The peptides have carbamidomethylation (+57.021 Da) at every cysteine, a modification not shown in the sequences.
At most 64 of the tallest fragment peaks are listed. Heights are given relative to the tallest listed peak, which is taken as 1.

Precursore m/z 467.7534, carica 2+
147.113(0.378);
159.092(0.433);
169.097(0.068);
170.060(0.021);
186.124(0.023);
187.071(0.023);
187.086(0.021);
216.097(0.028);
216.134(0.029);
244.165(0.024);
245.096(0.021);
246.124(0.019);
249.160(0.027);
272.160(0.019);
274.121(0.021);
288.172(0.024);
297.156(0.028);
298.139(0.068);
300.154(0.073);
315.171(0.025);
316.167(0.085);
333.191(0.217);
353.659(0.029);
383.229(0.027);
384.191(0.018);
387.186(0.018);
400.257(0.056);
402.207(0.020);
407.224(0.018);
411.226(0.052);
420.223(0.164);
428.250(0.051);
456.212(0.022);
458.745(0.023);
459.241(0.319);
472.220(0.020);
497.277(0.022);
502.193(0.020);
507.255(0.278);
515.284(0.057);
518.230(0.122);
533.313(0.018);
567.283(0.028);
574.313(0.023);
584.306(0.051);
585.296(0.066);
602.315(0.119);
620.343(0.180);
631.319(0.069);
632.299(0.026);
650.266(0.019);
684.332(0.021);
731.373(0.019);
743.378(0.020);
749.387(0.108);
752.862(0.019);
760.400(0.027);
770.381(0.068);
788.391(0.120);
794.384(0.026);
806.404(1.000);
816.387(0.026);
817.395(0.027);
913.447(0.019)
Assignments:
147.11,y1
333.19,y2
420.22,y3
507.26,y4
620.34,y5
749.39,y6
806.40,y7
186.12,b2
428.25,b4
515.28,b5
602.32,b6
788.39,b7
316.17,y2-NH3
731.37,y6-H2O
169.10,b2-NH3
297.16,b3-H2O
298.14,b3-NH3
411.23,b4-NH3
497.28,b5-H2O
584.31,b6-H2O
770.38,b7-H2O
400.26,a4
760.40,a7
458.75,parent-H2O^2+
459.24,parent-NH3^2+
187.07,int(GE)
246.12,int(SW-CO)
274.12,int(SW)
300.15,int(GEI)
387.19,int(GEIS)
159.09,imm. W
Peptide call: KGEISSWK (99%)
Chemical formula: C42H67N11O13 | Calculated mass: 933.4920 Da | Intensity explained: 82% | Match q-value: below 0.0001 | Observed mass: 933.492 Da | Residues whose order the peaks leave open: none

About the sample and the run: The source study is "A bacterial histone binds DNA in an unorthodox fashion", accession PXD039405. Sample details: organism: Bdellovibrio bacteriovorus; material: cells; extract: whole cell extract; method: Q Exactive, HCD, 120 min gradient. The proteins were cleaved with trypsin. Fragmentation by HCD.